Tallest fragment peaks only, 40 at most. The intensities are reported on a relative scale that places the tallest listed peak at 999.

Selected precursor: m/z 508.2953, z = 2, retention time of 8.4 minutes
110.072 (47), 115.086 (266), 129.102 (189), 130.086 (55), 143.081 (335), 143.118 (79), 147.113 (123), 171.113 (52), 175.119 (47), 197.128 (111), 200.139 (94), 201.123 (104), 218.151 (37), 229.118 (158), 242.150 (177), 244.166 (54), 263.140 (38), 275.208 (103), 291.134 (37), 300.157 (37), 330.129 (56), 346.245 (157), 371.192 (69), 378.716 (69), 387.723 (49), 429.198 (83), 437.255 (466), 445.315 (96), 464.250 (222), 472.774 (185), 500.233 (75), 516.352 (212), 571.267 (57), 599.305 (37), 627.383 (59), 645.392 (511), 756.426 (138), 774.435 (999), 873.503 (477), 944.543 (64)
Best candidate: AAVEEAVAKK
P(correct): 0.99
Modified residues: none; Calculated monoisotopic mass: 1014.5710 Da; Bond coverage: 9 of 9; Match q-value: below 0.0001; From protein: Efflux transporter, RND family, MFP subunit (Amuc_2029, B2UP68); Protein's organism: Akkermansia muciniphila; Order not fixed by the main ion series: none
Fragment ions:
774.435 → y7
645.392 → y6
873.503 → y8
437.255 → y8²⁺
143.081 → b2
115.086 → a2
516.352 → y5
129.102 → y1-H2O
472.774 → y9²⁺
242.150 → b3
229.118 → internal VE
346.245 → y3
756.426 → y7-H2O
147.113 → y1
201.123 → internal VE-CO
275.208 → y2
445.315 → y4
200.139 → internal AK
429.198 → internal AVEE
143.118 → internal AV-CO
500.233 → b5
378.716 → y7-H2O²⁺
371.192 → b4
944.543 → y9
627.383 → y6-H2O
571.267 → b6
330.129 → internal EEA
130.086 → y1-NH3
171.113 → internal AV
387.723 → y7²⁺
300.157 → internal AVE

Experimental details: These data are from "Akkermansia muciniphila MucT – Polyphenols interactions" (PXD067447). Taxonomy: Akkermansia muciniphila ATCC BAA-835. Sample details: strain: MucT (ATCC BAA-835); material: cells; medium: basal medium; treatment: vehicle control; time: 21 h. Proteins were proteolysed with trypsin. The mass spectrometer used was Orbitrap Exploris 480, with HCD as the fragmentation method.